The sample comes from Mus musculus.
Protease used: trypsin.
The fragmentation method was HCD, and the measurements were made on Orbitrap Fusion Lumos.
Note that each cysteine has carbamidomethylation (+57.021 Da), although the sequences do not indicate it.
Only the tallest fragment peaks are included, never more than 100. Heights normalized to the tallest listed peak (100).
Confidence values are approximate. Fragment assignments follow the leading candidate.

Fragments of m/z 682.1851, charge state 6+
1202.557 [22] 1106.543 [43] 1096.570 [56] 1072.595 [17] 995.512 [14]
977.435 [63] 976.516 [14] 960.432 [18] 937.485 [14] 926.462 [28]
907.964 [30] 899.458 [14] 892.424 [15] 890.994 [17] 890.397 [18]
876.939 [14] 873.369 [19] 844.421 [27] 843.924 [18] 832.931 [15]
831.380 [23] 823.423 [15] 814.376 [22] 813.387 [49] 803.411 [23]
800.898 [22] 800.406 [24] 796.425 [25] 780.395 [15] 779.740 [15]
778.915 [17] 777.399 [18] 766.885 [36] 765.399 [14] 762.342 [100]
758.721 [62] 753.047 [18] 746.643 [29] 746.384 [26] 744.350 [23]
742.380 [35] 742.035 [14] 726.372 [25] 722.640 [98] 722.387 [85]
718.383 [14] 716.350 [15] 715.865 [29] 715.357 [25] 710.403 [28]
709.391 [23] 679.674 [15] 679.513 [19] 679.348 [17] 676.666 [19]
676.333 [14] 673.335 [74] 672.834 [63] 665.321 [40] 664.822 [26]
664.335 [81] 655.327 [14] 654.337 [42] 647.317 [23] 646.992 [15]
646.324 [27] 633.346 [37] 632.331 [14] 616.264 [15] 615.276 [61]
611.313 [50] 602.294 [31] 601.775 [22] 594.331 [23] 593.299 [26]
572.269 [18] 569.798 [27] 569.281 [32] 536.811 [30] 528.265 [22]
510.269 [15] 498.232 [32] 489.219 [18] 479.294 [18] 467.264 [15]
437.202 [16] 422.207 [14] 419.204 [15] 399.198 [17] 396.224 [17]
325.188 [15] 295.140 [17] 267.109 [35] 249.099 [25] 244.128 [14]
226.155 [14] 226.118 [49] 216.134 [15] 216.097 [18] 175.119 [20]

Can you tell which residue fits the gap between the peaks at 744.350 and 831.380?
Observed difference: 87.030. Matching residue: serine (S). Residue mass: 87.032.

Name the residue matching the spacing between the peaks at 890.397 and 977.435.
The step is 87.038; serine (S) has residue mass 87.032 and matches it.

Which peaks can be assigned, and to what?
m/z 399.198: y3 +HDK
m/z 615.276: y5 +SE
m/z 762.342: y6 +F
m/z 890.397: y7 +Q
m/z 977.435: y8 +S
m/z 489.219: y8^2+
m/z 1202.557: y10 +PQ
m/z 601.775: y10^2+
m/z 976.516: y18^2+
m/z 726.372: y21^3+ +PGA
m/z 758.721: y22^3+ +P
m/z 244.128: b2 +KD
m/z 572.269: b5 +VND
m/z 744.350: b7 +TA
m/z 831.380: b8 +S
m/z 1106.543: b10 +FK
m/z 602.294: b11^2+ +P
m/z 715.357: b13^2+ +PE
m/z 510.269: b14^3+ +V
m/z 800.406: b15^2+ +A
m/z 843.924: b16^2+ +S
m/z 907.964: b17^2+ +K
m/z 742.035: b22^3+
m/z 779.740: b23^3+ +L
m/z 803.411: b24^3+ +A
m/z 873.369: y7-NH3
m/z 226.118: b2-H2O
m/z 325.188: b3-H2O
m/z 813.387: b8-H2O
m/z 960.432: b9-H2O
m/z 593.299: b11-H2O^2+
m/z 899.458: b17-NH3^2+
m/z 216.134: a2
m/z 679.348: parent-NH3^6+
m/z 216.097: internal GAS
m/z 679.513: parent-NH3^6+ isotope
m/z 679.674: parent-NH3^6+ 2nd isotope
m/z 715.865: b13^2+ isotope
m/z 844.421: b16^2+ isotope

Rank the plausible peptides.
KDVNDTASFKPPEVASKPPGASLAGPKPVPQSQFSEHDK (confidence 99%)

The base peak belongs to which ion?
Peak m/z 762.342 -> y6: the last 6 residues (FSEHDK), charge 1+.

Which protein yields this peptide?
Tight junction protein 1 (Tjp1, P39447), residues 1282 to 1320.

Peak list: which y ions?
y3, y5, y6, y7, y8, y10, y18, y21 and y22.